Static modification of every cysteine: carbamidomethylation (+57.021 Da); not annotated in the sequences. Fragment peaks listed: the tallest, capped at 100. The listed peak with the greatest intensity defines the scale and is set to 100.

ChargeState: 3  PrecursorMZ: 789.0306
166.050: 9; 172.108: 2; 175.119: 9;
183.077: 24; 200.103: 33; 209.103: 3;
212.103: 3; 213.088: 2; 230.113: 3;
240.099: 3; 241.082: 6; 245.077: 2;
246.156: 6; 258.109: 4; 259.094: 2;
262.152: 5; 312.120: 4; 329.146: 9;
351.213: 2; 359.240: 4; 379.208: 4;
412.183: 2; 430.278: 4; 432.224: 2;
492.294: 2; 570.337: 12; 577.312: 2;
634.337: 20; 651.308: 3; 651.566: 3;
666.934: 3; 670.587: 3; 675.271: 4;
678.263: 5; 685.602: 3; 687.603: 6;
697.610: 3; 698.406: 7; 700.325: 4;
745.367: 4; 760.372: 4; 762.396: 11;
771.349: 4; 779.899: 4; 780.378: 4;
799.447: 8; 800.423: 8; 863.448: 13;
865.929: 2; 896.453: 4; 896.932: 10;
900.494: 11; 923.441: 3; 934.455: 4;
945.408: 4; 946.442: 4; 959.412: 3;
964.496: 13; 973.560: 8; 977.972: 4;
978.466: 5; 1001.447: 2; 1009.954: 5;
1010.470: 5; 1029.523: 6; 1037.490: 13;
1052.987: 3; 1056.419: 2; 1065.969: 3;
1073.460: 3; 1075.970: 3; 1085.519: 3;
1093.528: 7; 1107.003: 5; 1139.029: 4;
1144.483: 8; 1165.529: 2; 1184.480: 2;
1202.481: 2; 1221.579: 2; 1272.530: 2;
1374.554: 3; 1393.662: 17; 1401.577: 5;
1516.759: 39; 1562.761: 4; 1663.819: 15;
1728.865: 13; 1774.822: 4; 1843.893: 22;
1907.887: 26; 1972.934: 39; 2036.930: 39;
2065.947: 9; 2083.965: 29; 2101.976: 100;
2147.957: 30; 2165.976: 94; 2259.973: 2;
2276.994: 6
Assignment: AQEEDETRGQQETTQGM[+15.9949]ALAR
Match confidence: 99%
Lower-ranked matches: n/a
PTMs: oxidation on M17
Chemical formula: C92H153N31O40S
Share of listed intensity explained: 69%
Bond coverage: 18 of 20
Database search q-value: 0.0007
Order not shown by the fragments: A1-Q2, G9-Q10
Assigned peaks:
172.11,a2+
175.12,y1+
183.08,b2-NH3+
200.10,b2+
212.10,int. TQ-H2O
230.11,int. TQ
240.10,int. QE-H2O
241.08,int. EE-H2O
245.08,int. ED
246.16,y2+
258.11,int. QE
259.09,int. EE
312.12,b3-NH3+
329.15,b3+
359.24,y3+
430.28,y4+
432.22,y8++
570.34,y6-CH4SO+
577.31,y5+
634.34,y6+
745.37,y7-NH3+
762.40,y7+
799.45,y8-CH4SO+
863.45,y8+
896.93,y16++
900.49,y9-CH4SO+
959.41,b8+
964.50,y9+
1009.95,y18-H2O++
1010.47,y18-NH3++
1093.53,y10+
1144.48,b10+
1221.58,y11+
1272.53,b11+
1401.58,b12+
1562.76,y14+
1663.82,y15+
1728.87,y16-CH4SO+
1843.89,y17-CH4SO+
1907.89,y17+
1972.93,y18-CH4SO+
2036.93,y18+
2101.98,y19-CH4SO+
2147.96,y19-H2O+
2165.98,y19+
2276.99,y20-NH3+

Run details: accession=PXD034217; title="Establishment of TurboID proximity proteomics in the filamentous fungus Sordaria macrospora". Source species: Sordaria macrospora. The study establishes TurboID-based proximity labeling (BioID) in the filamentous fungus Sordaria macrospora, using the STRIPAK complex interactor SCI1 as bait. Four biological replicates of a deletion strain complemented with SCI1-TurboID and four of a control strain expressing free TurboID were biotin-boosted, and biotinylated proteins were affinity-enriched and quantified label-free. Experimental condition: material: mycelium; medium: Sordaria Westergaard's medium with 50 nM biotin and 40 mg/L arginine; time: 4 days growth; treatment: biotin boost 10 µM, 30 min; extract: biotin affinity purification (Strep-Tactin). Protein cleavage by trypsin. Acquired on Q Exactive HF. These are deconvoluted peaks, so an ion of higher charge, the precursor included, can appear at its 1+ m/z.